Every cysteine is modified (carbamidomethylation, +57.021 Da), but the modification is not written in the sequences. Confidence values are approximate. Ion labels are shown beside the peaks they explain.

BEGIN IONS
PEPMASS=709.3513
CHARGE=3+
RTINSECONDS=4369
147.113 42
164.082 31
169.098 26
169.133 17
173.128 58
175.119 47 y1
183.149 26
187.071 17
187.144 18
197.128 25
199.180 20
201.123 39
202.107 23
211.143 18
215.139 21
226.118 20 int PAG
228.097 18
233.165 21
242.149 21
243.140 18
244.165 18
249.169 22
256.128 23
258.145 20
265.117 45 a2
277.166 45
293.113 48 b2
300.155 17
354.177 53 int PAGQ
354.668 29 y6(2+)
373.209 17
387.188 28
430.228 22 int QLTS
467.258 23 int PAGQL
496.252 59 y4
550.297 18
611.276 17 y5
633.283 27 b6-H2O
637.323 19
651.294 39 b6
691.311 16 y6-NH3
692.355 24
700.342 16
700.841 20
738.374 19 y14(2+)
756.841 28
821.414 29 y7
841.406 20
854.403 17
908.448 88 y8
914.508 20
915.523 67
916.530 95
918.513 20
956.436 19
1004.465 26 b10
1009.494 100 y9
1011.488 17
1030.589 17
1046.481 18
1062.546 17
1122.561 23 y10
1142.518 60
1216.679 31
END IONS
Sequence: YESSALPAGQLTSLPDYASR
Certainty: confident
Modified residues: none | Chemical formula: C93H144N24O33 | Matched intensity: 38% | Cleavages seen: 10 of 19 | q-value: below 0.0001 | Taxon: Mus musculus | Neutral mass: 2125.032 Da | Residues the ladder does not order: Y1-E2, S3-L6, P7-Q10, Y17-S19

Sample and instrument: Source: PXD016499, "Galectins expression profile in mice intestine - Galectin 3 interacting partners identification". The sample was taken from Mus musculus. Sample conditions: strain: C57BL/6; material: jejunum enterocytes. Digestion of the proteins employed trypsin. Tandem mass spectra were obtained by HCD.